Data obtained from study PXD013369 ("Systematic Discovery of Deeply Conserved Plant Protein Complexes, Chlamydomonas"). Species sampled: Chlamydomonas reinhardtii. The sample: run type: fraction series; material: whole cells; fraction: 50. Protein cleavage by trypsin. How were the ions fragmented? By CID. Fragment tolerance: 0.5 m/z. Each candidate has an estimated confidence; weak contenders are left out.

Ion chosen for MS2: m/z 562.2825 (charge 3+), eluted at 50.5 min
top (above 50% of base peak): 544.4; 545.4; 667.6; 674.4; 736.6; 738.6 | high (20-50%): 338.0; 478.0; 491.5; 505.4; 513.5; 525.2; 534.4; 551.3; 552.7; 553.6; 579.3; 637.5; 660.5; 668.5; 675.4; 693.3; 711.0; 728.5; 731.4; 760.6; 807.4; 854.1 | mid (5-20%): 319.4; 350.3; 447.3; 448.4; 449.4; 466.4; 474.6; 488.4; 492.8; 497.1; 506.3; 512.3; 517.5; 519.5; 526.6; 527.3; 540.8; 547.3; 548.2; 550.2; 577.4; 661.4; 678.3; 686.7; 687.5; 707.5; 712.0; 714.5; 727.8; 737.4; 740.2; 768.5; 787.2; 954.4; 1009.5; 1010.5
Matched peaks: y3+ (319.4), y5+ (579.3), y6+ (693.3), y7+ (807.4), y8+ (954.4), y8++ (478.0), y9++ (513.5), y13++ (736.6), b5+ (547.3), b6+ (660.5), b7+ (731.4), b9++ (497.1), b6+ M+1 (661.4)
Interpretation: NVVYAIAFNNPYGDK (confidence 99%)
Modified residues: none
Chemical formula: C78H113N19O23
Backbone bonds with an ion: 8 of 14
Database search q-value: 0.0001
Protein match: Dynein assembly factor with WD repeat domains 1 (DAW1, Q3Y8L7)
Taxon: Chlamydomonas reinhardtii
Precursor neutral mass: 1683.826 Da
Order not fixed by the main ion series: N1-V2, V3-A5, P11-Y12, G13-K15